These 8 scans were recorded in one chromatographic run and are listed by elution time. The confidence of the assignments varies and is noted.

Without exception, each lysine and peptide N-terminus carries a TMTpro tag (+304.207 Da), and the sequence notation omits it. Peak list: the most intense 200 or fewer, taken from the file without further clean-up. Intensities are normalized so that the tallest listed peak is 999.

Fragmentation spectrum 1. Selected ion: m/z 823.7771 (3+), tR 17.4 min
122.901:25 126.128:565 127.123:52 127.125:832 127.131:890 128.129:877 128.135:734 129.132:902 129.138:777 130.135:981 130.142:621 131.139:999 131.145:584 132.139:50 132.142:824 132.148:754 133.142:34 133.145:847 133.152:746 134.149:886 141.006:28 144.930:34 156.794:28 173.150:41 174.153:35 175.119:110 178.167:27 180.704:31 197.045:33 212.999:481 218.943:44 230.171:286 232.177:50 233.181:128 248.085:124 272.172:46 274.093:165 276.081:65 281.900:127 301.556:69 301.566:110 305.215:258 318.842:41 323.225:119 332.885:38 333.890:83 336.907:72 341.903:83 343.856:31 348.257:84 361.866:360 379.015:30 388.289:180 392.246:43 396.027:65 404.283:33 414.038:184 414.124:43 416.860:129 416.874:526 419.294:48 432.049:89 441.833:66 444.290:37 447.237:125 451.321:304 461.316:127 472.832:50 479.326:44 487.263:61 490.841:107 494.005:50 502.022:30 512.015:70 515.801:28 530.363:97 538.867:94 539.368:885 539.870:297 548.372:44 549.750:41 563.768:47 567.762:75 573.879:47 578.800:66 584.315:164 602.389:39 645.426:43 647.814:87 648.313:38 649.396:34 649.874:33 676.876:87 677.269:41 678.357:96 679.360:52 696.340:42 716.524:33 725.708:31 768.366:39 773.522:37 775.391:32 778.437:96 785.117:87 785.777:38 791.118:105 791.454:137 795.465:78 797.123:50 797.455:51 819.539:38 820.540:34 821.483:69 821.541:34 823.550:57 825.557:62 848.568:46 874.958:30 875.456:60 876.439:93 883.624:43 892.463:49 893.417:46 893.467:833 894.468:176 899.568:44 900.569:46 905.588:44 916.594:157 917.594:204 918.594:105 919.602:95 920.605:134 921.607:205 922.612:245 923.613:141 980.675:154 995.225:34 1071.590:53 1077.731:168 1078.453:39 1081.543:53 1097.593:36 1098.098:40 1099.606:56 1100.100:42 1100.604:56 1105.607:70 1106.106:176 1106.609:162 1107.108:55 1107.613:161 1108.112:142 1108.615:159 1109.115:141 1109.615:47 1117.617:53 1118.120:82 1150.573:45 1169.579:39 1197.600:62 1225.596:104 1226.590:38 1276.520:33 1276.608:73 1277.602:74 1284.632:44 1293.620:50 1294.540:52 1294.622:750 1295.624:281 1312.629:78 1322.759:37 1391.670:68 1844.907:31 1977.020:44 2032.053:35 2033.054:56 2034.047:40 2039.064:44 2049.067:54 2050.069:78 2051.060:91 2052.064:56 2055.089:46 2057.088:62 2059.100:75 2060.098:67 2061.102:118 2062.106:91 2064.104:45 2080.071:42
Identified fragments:
* 126.13 = tag reporter
* 127.12 = tag reporter
* 127.13 = tag reporter
* 127.13 = tag reporter
* 128.13 = tag reporter
* 128.14 = tag reporter
* 129.13 = tag reporter
* 129.14 = tag reporter
* 130.14 = tag reporter
* 130.14 = tag reporter
* 131.14 = tag reporter
* 131.15 = tag reporter
* 132.14 = tag reporter
* 132.14 = tag reporter
* 132.15 = tag reporter
* 133.14 = tag reporter
* 133.15 = tag reporter
* 133.15 = tag reporter
* 134.15 = tag reporter
* 305.22 = whole tag
* 447.24 = b5++
* 451.32 = y1+
* 461.32 = b1+
* 490.84 = y3++
* 539.37 = y4++
* 539.87 = y4++ M+1
* 573.88 = y5-H3PO4++
* 602.39 = y6-H3PO4++
* 647.81 = b10-H3PO4++
* 648.31 = b10-H3PO4++ M+1
* 649.40 = b3+
* 696.34 = b11-H3PO4++
* 778.44 = b4+
* 791.12 = p-H3PO4+++
* 791.45 = p-H3PO4+++ M+1
* 875.46 = b5-H2O+
* 876.44 = b5-NH3+
* 883.62 = y2+
* 893.47 = b5+
* 894.47 = b5+ M+1
* 980.68 = y3+
* 1077.73 = y4+
* 1081.54 = b7+
* 1150.57 = b8-H2O+
* 1197.60 = a9+
* 1225.60 = b9+
* 1226.59 = b9+ M+1
* 1294.62 = b10-H3PO4+
* 1295.62 = b10-H3PO4+ M+1
* 1391.67 = b11-H3PO4+
Ranking:
#1 RTSEDTSSGS[+79.9663]PPKK (prob. 98%)

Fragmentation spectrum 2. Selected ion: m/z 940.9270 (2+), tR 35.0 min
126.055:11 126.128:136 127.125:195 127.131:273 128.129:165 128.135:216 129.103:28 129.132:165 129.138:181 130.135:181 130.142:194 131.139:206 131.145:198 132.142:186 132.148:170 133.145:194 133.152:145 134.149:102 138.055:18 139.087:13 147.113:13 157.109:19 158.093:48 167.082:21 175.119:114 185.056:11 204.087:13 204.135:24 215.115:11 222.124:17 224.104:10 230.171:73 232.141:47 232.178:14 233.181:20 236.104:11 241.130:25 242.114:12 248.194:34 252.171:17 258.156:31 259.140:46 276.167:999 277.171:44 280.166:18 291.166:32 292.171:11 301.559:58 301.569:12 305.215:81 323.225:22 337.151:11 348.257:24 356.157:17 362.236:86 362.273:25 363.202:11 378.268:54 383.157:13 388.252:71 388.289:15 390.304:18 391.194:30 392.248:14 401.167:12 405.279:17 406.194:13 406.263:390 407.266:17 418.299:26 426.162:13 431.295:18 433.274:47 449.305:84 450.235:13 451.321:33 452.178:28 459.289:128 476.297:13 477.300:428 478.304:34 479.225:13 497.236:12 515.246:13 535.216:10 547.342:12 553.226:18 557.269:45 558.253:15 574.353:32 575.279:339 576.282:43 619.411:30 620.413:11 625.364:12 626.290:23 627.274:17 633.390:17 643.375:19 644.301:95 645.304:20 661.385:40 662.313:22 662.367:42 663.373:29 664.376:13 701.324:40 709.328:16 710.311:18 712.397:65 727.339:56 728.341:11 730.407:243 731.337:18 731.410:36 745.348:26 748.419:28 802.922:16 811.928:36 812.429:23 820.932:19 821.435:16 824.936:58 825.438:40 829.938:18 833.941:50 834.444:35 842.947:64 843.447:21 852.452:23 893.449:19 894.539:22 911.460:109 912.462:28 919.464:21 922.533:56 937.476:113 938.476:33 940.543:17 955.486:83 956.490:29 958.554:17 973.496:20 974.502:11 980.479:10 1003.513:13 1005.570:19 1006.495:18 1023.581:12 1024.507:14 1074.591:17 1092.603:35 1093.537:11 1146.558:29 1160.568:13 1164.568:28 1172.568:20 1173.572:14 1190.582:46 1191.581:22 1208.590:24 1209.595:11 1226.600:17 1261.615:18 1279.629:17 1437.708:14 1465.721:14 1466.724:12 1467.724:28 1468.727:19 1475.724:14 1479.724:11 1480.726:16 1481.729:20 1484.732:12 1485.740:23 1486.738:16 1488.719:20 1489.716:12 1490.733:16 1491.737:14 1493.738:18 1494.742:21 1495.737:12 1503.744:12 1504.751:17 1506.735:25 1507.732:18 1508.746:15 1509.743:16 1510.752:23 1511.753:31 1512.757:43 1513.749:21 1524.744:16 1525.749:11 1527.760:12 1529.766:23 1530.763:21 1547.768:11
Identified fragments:
* 126.13 = tag reporter
* 127.13 = tag reporter
* 127.13 = tag reporter
* 128.13 = tag reporter
* 128.14 = tag reporter
* 129.13 = tag reporter
* 129.14 = tag reporter
* 130.14 = tag reporter
* 130.14 = tag reporter
* 131.14 = tag reporter
* 131.15 = tag reporter
* 132.14 = tag reporter
* 132.15 = tag reporter
* 133.15 = tag reporter
* 133.15 = tag reporter
* 134.15 = tag reporter
* 157.11 = y1-H2O+
* 158.09 = y1-NH3+
* 175.12 = y1+
* 258.16 = y2-H2O+
* 259.14 = y2-NH3+
* 276.17 = y2+
* 277.17 = y2+ M+1
* 305.22 = whole tag
* 378.27 = a1+
* 391.19 = y3+
* 401.17 = internal PSDT
* 406.26 = b1+
* 407.27 = b1+ M+1
* 449.31 = a2+
* 459.29 = b2-H2O+
* 477.30 = b2+
* 478.30 = b2+ M+1
* 557.27 = y5-H2O+
* 558.25 = y5-NH3+
* 574.35 = b3+
* 575.28 = y5+
* 576.28 = y5+ M+1
* 633.39 = a4+
* 643.38 = b4-H2O+
* 644.30 = y6-H3PO4+
* 645.30 = y6-H3PO4+ M+1
* 661.39 = b4+
* 730.41 = b5-H3PO4+
* 731.41 = b5-H3PO4+ M+1
* 745.35 = y7-H3PO4+
* 955.49 = y9-H3PO4+
* 956.49 = y9-H3PO4+ M+1
* 1208.59 = b9-H3PO4+
* 1209.60 = b9-H3PO4+ M+1
Ranking:
#1 TAPSS[+79.9663]PLTS[+79.9663]PSDTR (prob. 80%)
#2 TAPSS[+79.9663]PLT[+79.9663]SPSDTR (prob. 10%)

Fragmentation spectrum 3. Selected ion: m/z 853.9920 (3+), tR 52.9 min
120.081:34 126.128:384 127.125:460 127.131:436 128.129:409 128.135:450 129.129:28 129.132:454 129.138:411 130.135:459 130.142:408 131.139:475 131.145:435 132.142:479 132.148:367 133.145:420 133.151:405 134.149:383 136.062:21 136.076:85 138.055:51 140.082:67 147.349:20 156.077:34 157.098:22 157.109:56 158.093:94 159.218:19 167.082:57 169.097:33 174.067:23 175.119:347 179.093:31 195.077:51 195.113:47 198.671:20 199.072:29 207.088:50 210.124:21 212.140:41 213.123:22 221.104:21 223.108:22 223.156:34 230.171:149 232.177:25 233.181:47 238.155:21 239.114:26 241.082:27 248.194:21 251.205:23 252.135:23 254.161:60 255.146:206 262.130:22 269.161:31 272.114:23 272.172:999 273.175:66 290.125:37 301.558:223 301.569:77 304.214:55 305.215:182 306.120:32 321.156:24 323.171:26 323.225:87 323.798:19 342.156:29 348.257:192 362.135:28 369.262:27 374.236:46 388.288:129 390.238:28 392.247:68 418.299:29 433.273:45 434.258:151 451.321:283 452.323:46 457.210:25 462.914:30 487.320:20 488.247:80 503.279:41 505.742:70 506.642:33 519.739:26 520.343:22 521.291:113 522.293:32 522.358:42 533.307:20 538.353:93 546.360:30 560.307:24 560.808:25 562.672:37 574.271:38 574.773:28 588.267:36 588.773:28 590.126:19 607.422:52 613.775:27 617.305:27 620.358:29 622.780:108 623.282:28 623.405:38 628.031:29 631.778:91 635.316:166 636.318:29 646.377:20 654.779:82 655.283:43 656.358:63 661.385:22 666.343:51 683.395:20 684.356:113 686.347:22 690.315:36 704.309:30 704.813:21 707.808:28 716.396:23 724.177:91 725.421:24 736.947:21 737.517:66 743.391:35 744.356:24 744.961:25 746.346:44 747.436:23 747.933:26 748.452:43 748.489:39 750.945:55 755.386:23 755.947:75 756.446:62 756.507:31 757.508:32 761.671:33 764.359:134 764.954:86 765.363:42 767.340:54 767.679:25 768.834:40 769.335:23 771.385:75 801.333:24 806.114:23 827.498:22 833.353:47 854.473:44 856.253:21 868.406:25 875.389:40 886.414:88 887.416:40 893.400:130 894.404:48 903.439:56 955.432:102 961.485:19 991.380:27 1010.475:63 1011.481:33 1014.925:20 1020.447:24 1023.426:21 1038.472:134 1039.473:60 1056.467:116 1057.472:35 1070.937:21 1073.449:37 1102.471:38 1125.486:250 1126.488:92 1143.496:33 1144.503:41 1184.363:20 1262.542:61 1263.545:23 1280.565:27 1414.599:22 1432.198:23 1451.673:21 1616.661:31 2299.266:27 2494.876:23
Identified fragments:
* 120.08 = imm F
* 126.13 = tag reporter
* 127.13 = tag reporter
* 127.13 = tag reporter
* 128.13 = tag reporter
* 128.14 = tag reporter
* 129.13 = tag reporter
* 129.13 = tag reporter
* 129.14 = tag reporter
* 130.14 = tag reporter
* 130.14 = tag reporter
* 131.14 = tag reporter
* 131.15 = tag reporter
* 132.14 = tag reporter
* 132.15 = tag reporter
* 133.15 = tag reporter
* 133.15 = tag reporter
* 134.15 = tag reporter
* 136.08 = imm Y
* 157.11 = y1-H2O+
* 158.09 = y1-NH3+
* 175.12 = y1+
* 254.16 = y2-H2O+
* 255.15 = y2-NH3+
* 272.17 = y2+
* 273.18 = y2+ M+1
* 305.22 = whole tag
* 434.26 = b1+
* 488.25 = y4+
* 503.28 = b2-H2O+
* 521.29 = b2+
* 522.29 = b2+ M+1
* 617.31 = y5-H2O+
* 631.78 = y10-H3PO4++
* 635.32 = y5+
* 636.32 = y5+ M+1
* 656.36 = a3+
* 666.34 = b3-H2O+
* 684.36 = b3+
* 743.39 = a4+
* 746.35 = y6-H2O+
* 764.36 = y6+
* 765.36 = y6+ M+1
* 771.39 = b4+
* 868.41 = b5-H2O+
* 875.39 = y7-H2O+
* 886.41 = b5+
* 887.42 = b5+ M+1
* 893.40 = y7+
* 894.40 = y7+ M+1
* 955.43 = b6-H3PO4+
* 1056.47 = y8+
* 1057.47 = y8+ M+1
* 1102.47 = b7-H3PO4+
* 1125.49 = y9-H3PO4+
* 1126.49 = y9-H3PO4+ M+1
* 1262.54 = y10-H3PO4+
* 1263.55 = y10-H3PO4+ M+1
Ranking:
#1 ESYSDS[+79.9663]M[+15.9949]HS[+79.9663]YEEFSEPR (prob. 99%)

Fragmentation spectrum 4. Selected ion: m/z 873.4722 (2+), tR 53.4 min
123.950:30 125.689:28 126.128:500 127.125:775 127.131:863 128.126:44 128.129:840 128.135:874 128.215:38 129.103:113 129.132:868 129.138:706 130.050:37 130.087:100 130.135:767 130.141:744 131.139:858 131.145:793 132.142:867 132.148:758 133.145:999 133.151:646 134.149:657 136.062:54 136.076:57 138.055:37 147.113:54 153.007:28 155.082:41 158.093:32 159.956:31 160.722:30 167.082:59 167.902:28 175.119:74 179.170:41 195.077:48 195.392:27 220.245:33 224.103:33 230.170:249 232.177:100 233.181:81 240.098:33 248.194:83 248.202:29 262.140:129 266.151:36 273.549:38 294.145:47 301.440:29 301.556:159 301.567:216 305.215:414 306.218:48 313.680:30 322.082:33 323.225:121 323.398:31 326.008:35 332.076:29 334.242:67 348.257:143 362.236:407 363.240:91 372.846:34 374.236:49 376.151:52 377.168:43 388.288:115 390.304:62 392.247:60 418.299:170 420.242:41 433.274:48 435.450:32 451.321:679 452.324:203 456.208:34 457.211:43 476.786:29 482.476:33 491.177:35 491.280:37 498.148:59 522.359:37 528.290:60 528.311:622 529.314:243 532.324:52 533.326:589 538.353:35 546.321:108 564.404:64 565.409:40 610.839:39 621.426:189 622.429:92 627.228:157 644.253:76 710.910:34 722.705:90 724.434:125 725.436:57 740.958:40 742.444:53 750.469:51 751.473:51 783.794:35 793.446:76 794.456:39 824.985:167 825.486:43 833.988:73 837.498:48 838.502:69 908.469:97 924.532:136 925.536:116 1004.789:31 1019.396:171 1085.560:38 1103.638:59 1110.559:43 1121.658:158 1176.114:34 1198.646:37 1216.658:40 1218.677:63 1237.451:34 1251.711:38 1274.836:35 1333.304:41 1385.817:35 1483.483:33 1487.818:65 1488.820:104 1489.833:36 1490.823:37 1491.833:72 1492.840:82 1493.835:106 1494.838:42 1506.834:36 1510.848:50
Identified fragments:
* 126.13 = tag reporter
* 127.13 = tag reporter
* 127.13 = tag reporter
* 128.13 = tag reporter
* 128.13 = tag reporter
* 128.14 = tag reporter
* 129.13 = tag reporter
* 129.14 = tag reporter
* 130.14 = tag reporter
* 130.14 = tag reporter
* 131.14 = tag reporter
* 131.15 = tag reporter
* 132.14 = tag reporter
* 132.15 = tag reporter
* 133.15 = tag reporter
* 133.15 = tag reporter
* 134.15 = tag reporter
* 305.22 = whole tag
* 306.22 = whole tag M+1
* 334.24 = a1+
* 362.24 = b1+
* 363.24 = b1+ M+1
* 451.32 = y1+
* 452.32 = y1+ M+1
* 528.31 = b3-H3PO4+
* 529.31 = b3-H3PO4+ M+1
* 564.40 = y2+
* 565.41 = y2+ M+1
* 621.43 = y3+
* 622.43 = y3+ M+1
* 724.43 = b5-H3PO4+
* 725.44 = b5-H3PO4+ M+1
* 750.47 = y4+
* 837.50 = y5+
* 924.53 = y6+
* 925.54 = y6+ M+1
Ranking:
#1 GPS[+79.9663]PVSSEGIK (prob. 90%)
#2 GPSPVS[+79.9663]SEGIK (prob. 10%)

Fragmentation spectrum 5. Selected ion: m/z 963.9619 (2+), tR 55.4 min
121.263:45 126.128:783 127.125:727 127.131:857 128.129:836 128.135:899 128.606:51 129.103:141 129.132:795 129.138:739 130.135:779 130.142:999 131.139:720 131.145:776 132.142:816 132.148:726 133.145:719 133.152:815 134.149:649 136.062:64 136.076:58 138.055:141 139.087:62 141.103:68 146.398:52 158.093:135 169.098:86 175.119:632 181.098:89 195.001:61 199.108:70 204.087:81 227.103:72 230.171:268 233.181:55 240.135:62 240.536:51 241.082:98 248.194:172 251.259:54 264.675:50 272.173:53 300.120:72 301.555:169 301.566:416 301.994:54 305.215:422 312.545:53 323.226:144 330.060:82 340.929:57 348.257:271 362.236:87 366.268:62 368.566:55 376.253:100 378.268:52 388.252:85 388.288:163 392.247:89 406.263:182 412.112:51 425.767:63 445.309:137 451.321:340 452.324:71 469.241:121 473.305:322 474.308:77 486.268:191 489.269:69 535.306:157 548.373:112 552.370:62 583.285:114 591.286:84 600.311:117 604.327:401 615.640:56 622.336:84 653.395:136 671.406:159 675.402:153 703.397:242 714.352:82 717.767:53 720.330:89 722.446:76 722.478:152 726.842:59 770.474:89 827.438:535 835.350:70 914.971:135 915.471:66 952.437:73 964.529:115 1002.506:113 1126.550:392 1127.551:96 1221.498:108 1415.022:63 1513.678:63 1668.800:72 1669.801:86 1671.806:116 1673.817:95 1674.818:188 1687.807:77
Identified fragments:
* 126.13 = tag reporter
* 127.13 = tag reporter
* 127.13 = tag reporter
* 128.13 = tag reporter
* 128.14 = tag reporter
* 129.13 = tag reporter
* 129.14 = tag reporter
* 130.14 = tag reporter
* 130.14 = tag reporter
* 131.14 = tag reporter
* 131.15 = tag reporter
* 132.14 = tag reporter
* 132.15 = tag reporter
* 133.15 = tag reporter
* 133.15 = tag reporter
* 134.15 = tag reporter
* 158.09 = y1-NH3+
* 175.12 = y1+
* 300.12 = internal PSD
* 305.22 = whole tag
* 378.27 = a1+
* 406.26 = b1+
* 469.24 = y4-NH3+
* 486.27 = y4+
* 535.31 = b2+
* 583.29 = y5-NH3+
* 600.31 = y5+
* 604.33 = b3-H3PO4+
* 703.40 = b4-H3PO4+
* 714.35 = y6+
* 827.44 = y7+
* 914.97 = p-H3PO4++
* 915.47 = p-H3PO4++ M+1
* 1002.51 = b7-H3PO4+
* 1126.55 = y10+
* 1127.55 = y10+ M+1
Ranking:
#1 TES[+79.9663]VPSDINNPVDR (prob. 98%)

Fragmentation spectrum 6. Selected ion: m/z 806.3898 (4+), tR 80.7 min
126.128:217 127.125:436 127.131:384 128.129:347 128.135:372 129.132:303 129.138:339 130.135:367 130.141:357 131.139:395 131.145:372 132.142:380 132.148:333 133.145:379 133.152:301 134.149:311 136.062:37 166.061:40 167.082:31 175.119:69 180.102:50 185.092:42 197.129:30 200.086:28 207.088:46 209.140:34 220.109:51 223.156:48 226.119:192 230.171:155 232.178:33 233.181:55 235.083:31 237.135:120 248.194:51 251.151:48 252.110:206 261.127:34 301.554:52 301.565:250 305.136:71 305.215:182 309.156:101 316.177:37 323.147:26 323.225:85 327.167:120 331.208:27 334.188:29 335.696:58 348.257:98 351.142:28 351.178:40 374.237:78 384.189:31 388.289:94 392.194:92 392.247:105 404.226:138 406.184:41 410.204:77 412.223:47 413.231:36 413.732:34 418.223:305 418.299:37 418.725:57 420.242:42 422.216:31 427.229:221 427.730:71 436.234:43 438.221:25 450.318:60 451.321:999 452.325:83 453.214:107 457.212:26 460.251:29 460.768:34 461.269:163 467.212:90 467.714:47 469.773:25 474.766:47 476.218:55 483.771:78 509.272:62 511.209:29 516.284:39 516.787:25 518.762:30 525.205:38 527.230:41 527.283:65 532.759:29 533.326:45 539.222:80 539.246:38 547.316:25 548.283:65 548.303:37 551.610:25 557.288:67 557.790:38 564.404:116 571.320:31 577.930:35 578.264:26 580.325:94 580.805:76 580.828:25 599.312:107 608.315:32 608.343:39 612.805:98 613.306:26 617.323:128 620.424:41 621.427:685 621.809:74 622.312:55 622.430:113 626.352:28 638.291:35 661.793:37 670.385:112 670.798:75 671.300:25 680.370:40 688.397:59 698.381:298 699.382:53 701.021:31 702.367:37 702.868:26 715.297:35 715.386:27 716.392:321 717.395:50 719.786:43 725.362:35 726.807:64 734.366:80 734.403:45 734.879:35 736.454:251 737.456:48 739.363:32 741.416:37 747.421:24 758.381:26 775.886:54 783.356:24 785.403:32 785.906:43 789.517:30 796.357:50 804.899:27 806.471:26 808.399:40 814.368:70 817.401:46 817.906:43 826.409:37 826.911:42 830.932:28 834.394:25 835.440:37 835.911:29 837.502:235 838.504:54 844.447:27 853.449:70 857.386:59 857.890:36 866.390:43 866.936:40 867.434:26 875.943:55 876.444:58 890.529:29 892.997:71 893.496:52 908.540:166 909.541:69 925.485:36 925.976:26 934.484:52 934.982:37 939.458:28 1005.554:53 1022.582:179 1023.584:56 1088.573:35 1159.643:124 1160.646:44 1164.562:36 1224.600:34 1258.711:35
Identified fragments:
* 126.13 = tag reporter
* 127.13 = tag reporter
* 127.13 = tag reporter
* 128.13 = tag reporter
* 128.14 = tag reporter
* 129.13 = tag reporter
* 129.14 = tag reporter
* 130.14 = tag reporter
* 130.14 = tag reporter
* 131.14 = tag reporter
* 131.15 = tag reporter
* 132.14 = tag reporter
* 132.15 = tag reporter
* 133.15 = tag reporter
* 133.15 = tag reporter
* 134.15 = tag reporter
* 305.22 = whole tag
* 309.16 = internal PQT-H2O
* 323.15 = internal HNA
* 327.17 = internal PQT
* 351.18 = internal VHN
* 392.25 = b1+
* 420.24 = y9+++
* 422.22 = internal VHNA
* 451.32 = y1+
* 452.33 = y1+ M+1
* 461.27 = b2-H3PO4+
* 476.22 = b6-H3PO4++
* 525.21 = b6++
* 527.23 = internal HLM[+15.9949]E
* 527.28 = internal PQTTV
* 532.76 = b7-H3PO4++
* 548.30 = b3-H3PO4+
* 564.40 = y2+
* 571.32 = y8-H2O++
* 580.33 = y8++
* 580.83 = y8++ M+1
* 621.43 = y3+
* 622.43 = y3+ M+1
* 626.35 = internal PQTTVV
* 670.39 = y10-H2O++
* 670.80 = b9-H3PO4++
* 671.30 = b9-H3PO4++ M+1
* 715.30 = b4-H3PO4+
* 719.79 = b9++
* 736.45 = y4+
* 737.46 = y4+ M+1
* 783.36 = b11-H3PO4++
* 814.37 = b5-H3PO4+
* 837.50 = y5+
* 838.50 = y5+ M+1
* 890.53 = y6-H2O+
* 893.00 = y14++
* 893.50 = y14++ M+1
* 908.54 = y6+
* 909.54 = y6+ M+1
* 1005.55 = y7-NH3+
* 1022.58 = y7+
* 1023.58 = y7+ M+1
* 1159.64 = y8+
* 1160.65 = y8+ M+1
* 1258.71 = y9+
Ranking:
#1 SS[+79.9663]SS[+79.9663]VHLM[+15.9949]EPQTTVVHNATDGIK (prob. 55%)
#2 SSS[+79.9663]S[+79.9663]VHLM[+15.9949]EPQTTVVHNATDGIK (prob. 30%)
#3 S[+79.9663]SSS[+79.9663]VHLM[+15.9949]EPQTTVVHNATDGIK (prob. 10%)

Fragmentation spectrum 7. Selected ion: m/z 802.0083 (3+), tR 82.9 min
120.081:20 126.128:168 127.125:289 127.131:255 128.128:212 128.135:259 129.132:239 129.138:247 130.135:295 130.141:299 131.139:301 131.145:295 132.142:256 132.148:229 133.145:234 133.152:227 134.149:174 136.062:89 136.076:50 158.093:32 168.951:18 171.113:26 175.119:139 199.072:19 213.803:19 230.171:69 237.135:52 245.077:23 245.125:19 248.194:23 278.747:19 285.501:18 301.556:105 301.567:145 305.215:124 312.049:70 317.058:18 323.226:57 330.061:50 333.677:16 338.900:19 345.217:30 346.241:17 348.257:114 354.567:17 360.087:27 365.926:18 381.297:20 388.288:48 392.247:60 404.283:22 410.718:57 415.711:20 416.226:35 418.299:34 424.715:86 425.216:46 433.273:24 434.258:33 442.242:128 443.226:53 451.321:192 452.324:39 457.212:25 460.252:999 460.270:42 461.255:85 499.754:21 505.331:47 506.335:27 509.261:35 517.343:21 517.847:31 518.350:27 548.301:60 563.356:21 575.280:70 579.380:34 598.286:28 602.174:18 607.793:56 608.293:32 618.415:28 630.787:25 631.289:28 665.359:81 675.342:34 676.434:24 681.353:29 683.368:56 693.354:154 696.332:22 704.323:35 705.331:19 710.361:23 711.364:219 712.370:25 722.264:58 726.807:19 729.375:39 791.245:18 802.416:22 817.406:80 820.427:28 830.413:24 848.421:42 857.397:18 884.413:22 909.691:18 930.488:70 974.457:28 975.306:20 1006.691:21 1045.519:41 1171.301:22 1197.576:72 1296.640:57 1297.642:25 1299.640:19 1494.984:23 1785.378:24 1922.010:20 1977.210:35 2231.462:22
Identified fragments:
* 126.13 = tag reporter
* 127.13 = tag reporter
* 127.13 = tag reporter
* 128.13 = tag reporter
* 128.14 = tag reporter
* 129.13 = tag reporter
* 129.14 = tag reporter
* 130.14 = tag reporter
* 130.14 = tag reporter
* 131.14 = tag reporter
* 131.15 = tag reporter
* 132.14 = tag reporter
* 132.15 = tag reporter
* 133.15 = tag reporter
* 133.15 = tag reporter
* 134.15 = tag reporter
* 136.08 = imm Y
* 158.09 = y1-NH3+
* 175.12 = y1+
* 237.14 = internal HV
* 245.08 = internal ED
* 245.13 = y2-NH3+
* 305.22 = whole tag
* 392.25 = b1+
* 424.72 = b5-H3PO4++
* 425.22 = b5-H3PO4++ M+1
* 442.24 = y4-H2O+
* 443.23 = y4-NH3+
* 460.25 = y4+
* 461.26 = y4+ M+1
* 548.30 = b3-H3PO4+
* 575.28 = y5+
* 631.29 = y11-H3PO4++
* 704.32 = y6+
* 705.33 = y6+ M+1
* 711.36 = b4-H3PO4+
* 712.37 = b4-H3PO4+ M+1
* 817.41 = y7+
* 848.42 = b5-H3PO4+
* 930.49 = y8+
* 1045.52 = y9+
Ranking:
#1 SSS[+79.9663]YHVS[+79.9663]M[+15.9949]DLLEDPTSR (prob. 60%)
#2 SS[+79.9663]SYHVS[+79.9663]M[+15.9949]DLLEDPTSR (prob. 35%)

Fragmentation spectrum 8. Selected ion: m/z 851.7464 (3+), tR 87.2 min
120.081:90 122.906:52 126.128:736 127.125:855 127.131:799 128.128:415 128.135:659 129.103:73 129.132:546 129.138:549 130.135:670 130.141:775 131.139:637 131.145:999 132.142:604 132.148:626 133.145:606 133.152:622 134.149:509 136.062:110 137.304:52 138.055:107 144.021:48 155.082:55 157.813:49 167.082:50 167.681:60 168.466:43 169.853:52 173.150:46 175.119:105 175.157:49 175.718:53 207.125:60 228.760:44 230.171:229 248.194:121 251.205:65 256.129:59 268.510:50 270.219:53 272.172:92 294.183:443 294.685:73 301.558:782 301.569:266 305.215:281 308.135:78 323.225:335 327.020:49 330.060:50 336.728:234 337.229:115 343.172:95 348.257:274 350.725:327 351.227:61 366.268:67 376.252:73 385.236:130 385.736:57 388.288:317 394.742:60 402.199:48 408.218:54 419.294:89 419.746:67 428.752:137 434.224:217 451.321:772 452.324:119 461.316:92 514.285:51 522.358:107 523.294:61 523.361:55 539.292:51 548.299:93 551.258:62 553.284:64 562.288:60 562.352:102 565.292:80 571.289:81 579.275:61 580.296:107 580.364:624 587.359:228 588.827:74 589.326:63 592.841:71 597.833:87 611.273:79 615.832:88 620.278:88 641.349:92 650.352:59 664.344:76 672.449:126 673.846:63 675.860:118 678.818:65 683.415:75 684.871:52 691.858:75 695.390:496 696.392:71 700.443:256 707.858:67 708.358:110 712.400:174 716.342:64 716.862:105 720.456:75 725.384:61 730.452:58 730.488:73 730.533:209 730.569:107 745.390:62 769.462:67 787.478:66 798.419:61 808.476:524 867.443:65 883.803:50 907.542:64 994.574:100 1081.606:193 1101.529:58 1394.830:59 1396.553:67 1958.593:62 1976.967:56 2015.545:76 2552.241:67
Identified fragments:
* 126.13 = tag reporter
* 127.13 = tag reporter
* 127.13 = tag reporter
* 128.13 = tag reporter
* 128.14 = tag reporter
* 129.13 = tag reporter
* 129.14 = tag reporter
* 130.14 = tag reporter
* 130.14 = tag reporter
* 131.14 = tag reporter
* 131.15 = tag reporter
* 132.14 = tag reporter
* 132.15 = tag reporter
* 133.15 = tag reporter
* 133.15 = tag reporter
* 134.15 = tag reporter
* 294.18 = b3-H3PO4++
* 294.69 = b3-H3PO4++ M+1
* 305.22 = whole tag
* 343.17 = b3++
* 350.73 = b4-H3PO4++
* 351.23 = b4-H3PO4++ M+1
* 434.22 = b5-H3PO4++
* 451.32 = y1+
* 452.32 = y1+ M+1
* 461.32 = b1+
* 551.26 = b7-H3PO4++
* 562.35 = y2-H2O+
* 580.36 = y2+
* 587.36 = b3-H3PO4+
* 695.39 = y3+
* 696.39 = y3+ M+1
* 700.44 = b4-H3PO4+
* 798.42 = b4+
* 808.48 = y4+
* 867.44 = b5-H3PO4+
* 907.54 = y5+
* 994.57 = y6+
* 1081.61 = y7+
Ranking:
#1 RGS[+79.9663]IS[+79.9663]SM[+15.9949]SSVSSVLDEK (prob. 80%)
#2 RGS[+79.9663]ISS[+79.9663]M[+15.9949]SSVSSVLDEK (prob. 15%)

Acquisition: The sample is from Mus musculus. Brains lysed, digested, labeled with 16 TMT tags and pooled; basic pH RP fractionation, 95% phosphopeptide enrichment and 5% whole proteome; nano-LC 2.5 h (proteome) or 4 h (phospho) gradient on Q Exactive HF. The enzyme used for digestion was trypsin. Precursors were fragmented using HCD; instrument: Q Exactive HF.